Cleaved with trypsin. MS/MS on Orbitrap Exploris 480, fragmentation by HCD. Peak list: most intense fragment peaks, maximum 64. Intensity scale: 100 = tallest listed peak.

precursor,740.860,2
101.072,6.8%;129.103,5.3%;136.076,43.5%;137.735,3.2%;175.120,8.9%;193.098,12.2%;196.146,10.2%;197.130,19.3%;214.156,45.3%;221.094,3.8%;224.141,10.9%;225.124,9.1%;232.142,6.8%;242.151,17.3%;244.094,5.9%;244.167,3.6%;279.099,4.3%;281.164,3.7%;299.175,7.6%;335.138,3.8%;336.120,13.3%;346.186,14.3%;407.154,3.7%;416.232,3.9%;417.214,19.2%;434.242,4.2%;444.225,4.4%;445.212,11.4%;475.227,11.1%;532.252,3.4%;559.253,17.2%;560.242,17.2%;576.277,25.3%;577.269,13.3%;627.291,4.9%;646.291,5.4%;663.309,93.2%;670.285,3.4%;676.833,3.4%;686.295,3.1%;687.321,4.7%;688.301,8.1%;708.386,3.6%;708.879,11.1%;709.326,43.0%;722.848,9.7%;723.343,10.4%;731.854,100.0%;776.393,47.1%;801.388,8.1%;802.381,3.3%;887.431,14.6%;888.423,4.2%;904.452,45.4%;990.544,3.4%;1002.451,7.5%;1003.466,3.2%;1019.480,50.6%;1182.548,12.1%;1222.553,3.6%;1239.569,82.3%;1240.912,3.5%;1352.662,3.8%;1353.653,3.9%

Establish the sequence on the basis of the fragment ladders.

Neutral precursor mass: 1479.705 Da, from m/z 740.860 at charge 2+.

y-ion series, C-terminus onward, starting at 19.018 (water plus a proton):
y1 175.120: +156.102 = R
y2 232.142: +57.022 = G
y3 346.186: +114.044 = N
y4 475.227: +129.041 = E
y5 576.277: +101.050 = T
y6 663.309: +87.032 = S
y7 776.393: +113.084 = L/I
y8 904.452: +128.059 = Q
y9 1019.480: +115.028 = D
y10 1182.548: +163.068 = Y
y11 1239.569: +57.021 = G
y12 1352.662: +113.093 = L/I
Interval from the last y ion to the full peptide (MH+): 128.05 = Q

b-ion ladder, read starting at the N-terminus, from a single proton (1.007):
b2 242.151: +241.144 = possibly L/I + Q
b3 299.175: +57.024 = G
b5 577.269: +278.094 = possibly D + Y, or F + M, or M + M(+15.99)

The assignment is QLGYDQLSTENGR, and calculation gives its mass as 1479.695 Da. The steps do not tell L from I, so the letters chosen there are not shown by the ladders.

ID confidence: confident
Labelled peaks:
a_1	101.07
imm(Y)	136.08
y_1	175.12
internal GY-CO	193.10
a_2	214.16
internal GY	221.09
b_2-H2O	224.14
b_2-NH3	225.12
y_2	232.14
b_2	242.15
internal DQ	244.09
internal YD	279.10
b_3-H2O	281.16
b_3	299.18
internal GYD	336.12
y_3	346.19
b_4-H2O	444.23
b_4-NH3	445.21
y_4	475.23
b_5-H2O	559.25
b_5-NH3	560.24
y_5	576.28
b_5	577.27
y_6-NH3	646.29
y_6	663.31
y_12 2+	676.83
b_6-H2O	687.32
b_6-NH3	688.30
parent-H2O 2+	731.85
y_7	776.39
b_7-NH3	801.39
b_8-H2O	887.43
b_8-NH3	888.42
y_8	904.45
y_9-NH3	1002.45
y_9	1019.48
y_10	1182.55
y_11-NH3	1222.55
y_11	1239.57
y_12	1352.66